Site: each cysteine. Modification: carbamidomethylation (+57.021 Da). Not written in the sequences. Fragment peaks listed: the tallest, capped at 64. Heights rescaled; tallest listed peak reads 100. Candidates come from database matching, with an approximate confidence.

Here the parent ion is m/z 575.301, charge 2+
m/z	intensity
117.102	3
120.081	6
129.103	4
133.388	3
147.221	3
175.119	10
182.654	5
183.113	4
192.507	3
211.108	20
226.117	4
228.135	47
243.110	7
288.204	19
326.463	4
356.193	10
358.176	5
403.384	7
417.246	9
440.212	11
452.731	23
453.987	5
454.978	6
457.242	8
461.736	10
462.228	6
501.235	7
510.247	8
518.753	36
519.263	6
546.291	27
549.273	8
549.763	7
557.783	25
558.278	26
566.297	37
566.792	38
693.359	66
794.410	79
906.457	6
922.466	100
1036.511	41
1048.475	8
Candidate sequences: {"INQTFEELR": 0.99}
Formula: C50H80N14O17 | Calculated mass: 1148.5826 Da | Intensity explained: 80% | Backbone bonds with an ion: 8 of 8 | Stretches of unproven order: none
Marked peaks: 175.119 y1+, 288.204 y2+, 417.246 y3+, 546.291 y4+, 693.359 y5+, 794.410 y6+, 922.466 y7+, 461.736 y7++, 1036.511 y8+, 518.753 y8++, 228.135 b2+, 356.193 b3+, 457.242 b4+, 452.731 y7-H2O++, 510.247 y8-NH3++, 211.108 b2-NH3+, 440.212 b4-NH3+, 566.297 precursor-H2O++, 566.792 precursor-NH3++, 243.110 int(NQ), 120.081 F immonium

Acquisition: The sample comes from Homo sapiens. Fragmentation was carried out by HCD.